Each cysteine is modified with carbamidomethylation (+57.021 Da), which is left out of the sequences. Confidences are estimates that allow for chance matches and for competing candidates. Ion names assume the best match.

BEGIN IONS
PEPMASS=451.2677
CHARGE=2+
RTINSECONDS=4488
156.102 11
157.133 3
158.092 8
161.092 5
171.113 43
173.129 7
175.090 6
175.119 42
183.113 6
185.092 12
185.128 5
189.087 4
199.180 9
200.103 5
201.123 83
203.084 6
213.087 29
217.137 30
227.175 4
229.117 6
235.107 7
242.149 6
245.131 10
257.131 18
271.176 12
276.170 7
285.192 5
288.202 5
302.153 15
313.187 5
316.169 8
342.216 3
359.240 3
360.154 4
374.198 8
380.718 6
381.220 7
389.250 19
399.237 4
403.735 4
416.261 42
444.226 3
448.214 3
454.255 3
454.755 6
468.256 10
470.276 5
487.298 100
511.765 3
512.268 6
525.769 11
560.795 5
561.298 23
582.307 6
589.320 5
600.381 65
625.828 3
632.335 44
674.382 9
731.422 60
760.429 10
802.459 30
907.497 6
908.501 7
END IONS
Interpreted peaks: [(175.119, "y1+ +R"), (288.202, "y2+ +L"), (359.240, "y3+ +A"), (416.261, "y4+ +G"), (487.298, "y5+ +A"), (600.381, "y6+ +L"), (731.422, "y7+ +M"), (802.459, "y8+ +A"), (171.113, "b2+ +VA"), (302.153, "b3+ +M"), (158.092, "y1-NH3+"), (271.176, "y2-NH3+"), (342.216, "y3-NH3+"), (399.237, "y4-NH3+"), (470.276, "y5-NH3+"), (157.133, "int. LA-CO"), (175.090, "int. AM-CO"), (185.128, "int. LA"), (200.103, "int. AGA"), (203.084, "int. AM"), (217.137, "int. ML-CO"), (242.149, "int. LAG"), (245.131, "int. ML"), (313.187, "int. LAGA"), (316.169, "int. AML")]
Possible identities:
- VAMLAGALR | 99%
Modifications: none
Chemical formula: C39H72N12O10S
Precursor error: -0.7 ppm
Explained intensity: 55%
Bond coverage: 8 of 8
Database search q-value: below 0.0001
Protein match: Propionate--CoA ligase (prpE, Q5LPB4)
Measured neutral mass: 900.521 Da
Probably mixed in: DIPDFKAGDTIR, charge 3, m/z 449.90; its peaks: b2+ 229.117, y3+ 389.250, y5+ 561.298, y6+ 632.335, y7+ 760.429, y8+ 907.497

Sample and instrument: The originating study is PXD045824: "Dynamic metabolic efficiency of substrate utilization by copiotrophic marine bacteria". Species in the dataset: Alteromonas macleodii and Ruegeria pomeroyi DSS-3. Digestion protease: trypsin. Instrument used: Orbitrap Fusion.